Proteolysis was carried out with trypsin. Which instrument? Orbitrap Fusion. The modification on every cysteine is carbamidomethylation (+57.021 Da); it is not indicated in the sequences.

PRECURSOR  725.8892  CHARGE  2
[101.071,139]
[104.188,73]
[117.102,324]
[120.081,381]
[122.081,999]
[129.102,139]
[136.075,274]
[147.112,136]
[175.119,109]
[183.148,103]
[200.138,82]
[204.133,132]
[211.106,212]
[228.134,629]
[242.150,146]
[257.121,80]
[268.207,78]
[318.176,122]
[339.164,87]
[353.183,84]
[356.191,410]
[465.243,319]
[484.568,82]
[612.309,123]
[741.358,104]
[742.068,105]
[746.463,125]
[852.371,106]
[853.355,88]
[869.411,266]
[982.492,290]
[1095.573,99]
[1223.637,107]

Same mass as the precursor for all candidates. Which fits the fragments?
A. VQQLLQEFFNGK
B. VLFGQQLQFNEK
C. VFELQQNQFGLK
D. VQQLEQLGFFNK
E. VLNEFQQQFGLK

Option: A; peptide: VQQLLQEFFNGK. b and y ions that find a matching peak: 12 for A, 1 for B, 1 for C, 7 for D and 1 for E.

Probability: 0.99
Explained peaks: 228.134 = b2, 356.191 = b3, 120.081 = immonium F, 465.243 = y4, 982.492 = y8, 869.411 = y7, 211.106 = b2-NH3, 242.150 = internal QL, 129.102 = y1-H2O, 101.071 = immonium Q, 147.112 = y1, 204.133 = y2, 612.309 = y5, 318.176 = y3, 1223.637 = y10, 741.358 = y6, 1095.573 = y9, 339.164 = b3-NH3, 200.138 = a2, 257.121 = internal QQ